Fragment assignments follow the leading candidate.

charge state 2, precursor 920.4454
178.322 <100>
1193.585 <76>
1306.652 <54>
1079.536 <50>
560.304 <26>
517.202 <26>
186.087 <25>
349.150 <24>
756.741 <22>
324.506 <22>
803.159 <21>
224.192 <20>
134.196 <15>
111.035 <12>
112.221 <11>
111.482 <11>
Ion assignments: 186.087: b2, 349.150: b3, 517.202: b5-NH3, 560.304: y5, 1079.536: y10, 1193.585: y11, 1306.652: y12
Best candidate: GQYNAINGSFEVGNELK 90%
Modified residues: none; Formula: C80H122N22O28; Precursor error: -2.0 ppm; Bonds covered: 6 of 16; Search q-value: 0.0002; Neutral mass: 1838.876 Da

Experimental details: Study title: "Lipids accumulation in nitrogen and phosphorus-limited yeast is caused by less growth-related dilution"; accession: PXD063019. Species listed for the study: Yarrowia lipolytica and Rhodotorula toruloides. Proteins were proteolysed with trypsin. MS/MS fragmentation: HCD.